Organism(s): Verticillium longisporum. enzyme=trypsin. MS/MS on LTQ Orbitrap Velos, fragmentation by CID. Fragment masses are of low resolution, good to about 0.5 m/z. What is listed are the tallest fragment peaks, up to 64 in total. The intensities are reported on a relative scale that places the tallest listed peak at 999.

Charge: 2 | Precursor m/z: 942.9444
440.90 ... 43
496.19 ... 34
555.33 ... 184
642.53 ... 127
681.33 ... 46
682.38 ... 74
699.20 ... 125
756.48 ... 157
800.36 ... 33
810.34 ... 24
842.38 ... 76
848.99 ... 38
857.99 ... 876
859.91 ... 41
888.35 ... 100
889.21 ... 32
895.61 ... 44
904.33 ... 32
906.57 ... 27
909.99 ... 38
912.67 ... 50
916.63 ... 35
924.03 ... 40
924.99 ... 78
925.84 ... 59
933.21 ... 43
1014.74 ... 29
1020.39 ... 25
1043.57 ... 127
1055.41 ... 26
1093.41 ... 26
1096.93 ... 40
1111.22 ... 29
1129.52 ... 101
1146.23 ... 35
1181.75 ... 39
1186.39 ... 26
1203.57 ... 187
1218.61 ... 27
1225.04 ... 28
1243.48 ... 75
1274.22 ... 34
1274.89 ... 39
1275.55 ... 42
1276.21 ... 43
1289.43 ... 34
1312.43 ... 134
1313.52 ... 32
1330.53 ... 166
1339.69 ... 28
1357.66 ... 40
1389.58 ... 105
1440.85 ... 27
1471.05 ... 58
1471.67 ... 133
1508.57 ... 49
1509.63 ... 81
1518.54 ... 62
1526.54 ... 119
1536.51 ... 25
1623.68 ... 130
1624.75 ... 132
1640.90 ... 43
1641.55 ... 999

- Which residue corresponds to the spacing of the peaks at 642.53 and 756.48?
  Gap: 113.95 | Match: asparagine (N) | Residue mass: 114.04

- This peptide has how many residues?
  It contains 17 residues.

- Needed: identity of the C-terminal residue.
  It is lysine (K).

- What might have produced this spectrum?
  GLPVEDAC(+57.02)TWNSPVDPK, 99%

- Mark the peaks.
  b5	496.19
y5	555.33
y6	642.53
b7	682.38
y7	756.48
b8	842.38
y15^2+	857.99
y9	1043.57
b10	1129.52
y10	1203.57
b11	1243.48
b12-H2O	1312.43
b12	1330.53
y12	1389.58
b14-H2O	1508.57
b14-NH3	1509.63
y13	1518.54
b14	1526.54
b15-H2O	1623.68
b15	1641.55

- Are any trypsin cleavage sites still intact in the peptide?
  Missed cleavages: none.

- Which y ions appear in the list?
  y5, y6, y7, y9, y10, y12, y13 and y15.